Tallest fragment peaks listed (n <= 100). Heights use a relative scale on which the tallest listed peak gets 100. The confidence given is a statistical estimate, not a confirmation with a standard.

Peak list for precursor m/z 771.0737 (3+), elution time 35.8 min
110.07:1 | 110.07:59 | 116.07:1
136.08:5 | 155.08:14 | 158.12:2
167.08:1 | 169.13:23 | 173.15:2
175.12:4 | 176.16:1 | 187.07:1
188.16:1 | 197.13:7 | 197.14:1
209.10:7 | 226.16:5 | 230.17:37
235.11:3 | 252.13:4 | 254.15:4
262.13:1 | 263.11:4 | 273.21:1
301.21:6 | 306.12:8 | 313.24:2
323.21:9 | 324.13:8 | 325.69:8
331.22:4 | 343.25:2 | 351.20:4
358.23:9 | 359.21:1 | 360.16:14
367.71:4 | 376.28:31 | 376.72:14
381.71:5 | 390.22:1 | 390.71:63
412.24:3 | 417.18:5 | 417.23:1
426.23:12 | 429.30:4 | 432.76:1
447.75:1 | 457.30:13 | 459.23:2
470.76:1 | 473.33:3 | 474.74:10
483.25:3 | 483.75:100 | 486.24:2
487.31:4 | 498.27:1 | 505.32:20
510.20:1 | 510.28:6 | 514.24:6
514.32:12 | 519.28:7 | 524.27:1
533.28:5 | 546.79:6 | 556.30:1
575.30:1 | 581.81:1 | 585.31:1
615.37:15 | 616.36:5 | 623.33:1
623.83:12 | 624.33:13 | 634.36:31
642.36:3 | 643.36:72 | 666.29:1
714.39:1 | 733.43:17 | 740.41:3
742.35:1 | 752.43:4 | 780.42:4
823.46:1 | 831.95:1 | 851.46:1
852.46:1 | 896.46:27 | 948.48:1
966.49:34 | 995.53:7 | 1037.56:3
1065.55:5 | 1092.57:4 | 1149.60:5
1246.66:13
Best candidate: [+229.1629]-AGVGEHADVPGPVM[+31.9898]VEEK[+229.1629]
Chance of being right: 90%
Error: +2.6 ppm
Matched intensity: 86%
Bonds covered: 17 of 17
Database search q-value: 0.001
Observed mass: 2310.199 Da
Assigned peaks: 110.07 -> Imm-H | 155.08 -> internal-PG | 169.13 -> internal-VP-CO | 187.07 -> internal-GE | 197.13 -> internal-VP | 209.10 -> internal-HA | 230.17 -> whole tag | 235.11 -> internal-VM[+31.9898]-CO | 252.13 -> internal-PGP | 254.15 -> internal-VPG | 263.11 -> internal-VM[+31.9898] | 273.21 -> a1 | 301.21 -> b1 | 306.12 -> internal-GEH-H2O | 324.13 -> internal-GEH | 351.20 -> internal-VPGP | 358.23 -> b2 | 360.16 -> internal-PVM[+31.9898] | 376.28 -> y1 | 381.71 -> b6-H2O(2+) | 390.71 -> b6(2+) | 417.18 -> internal-GPVM[+31.9898] | 417.23 -> b7-H2O(2+) | 426.23 -> b7(2+) | 429.30 -> a3 | 457.30 -> b3 | 459.23 -> internal-PVM[+31.9898]V | 474.74 -> b8-H2O(2+) | 483.75 -> b8(2+) | 487.31 -> y2-H2O | 498.27 -> y6(2+) | 505.32 -> y2 | 514.24 -> internal-PGPVM[+31.9898] | 514.32 -> b4 | 524.27 -> b9-H2O(2+) | 533.28 -> b9(2+) | 546.79 -> y7(2+) | 575.30 -> y8(2+) | 581.81 -> b10(2+) | 615.37 -> a5 | 623.83 -> y9(2+) | 624.33 -> y9(2+) isotope | 634.36 -> y3 | 643.36 -> b5 | 733.43 -> y4 | 752.43 -> a6 | 780.42 -> b6 | 823.46 -> a7 | 851.46 -> b7 | 896.46 -> y5 | 948.48 -> b8-H2O | 966.49 -> b8 | 995.53 -> y6 | 1037.56 -> a9 | 1065.55 -> b9 | 1149.60 -> y8 | 1246.66 -> y9

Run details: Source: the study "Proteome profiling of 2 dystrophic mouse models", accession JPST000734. In terms of species, the sample is from Mus musculus. Experimental condition: strain: C57BL/6 background; material: tibialis anterior muscle; health: mixed: healthy and Duchenne muscular dystrophy models; time: 80 weeks of age; multiplexed genotypes: wild type, mdx, mdx52 (3 mice each); fraction: IEF fraction 44. Enzyme used for proteolysis: trypsin. Instrument and fragmentation method: Q Exactive, HCD.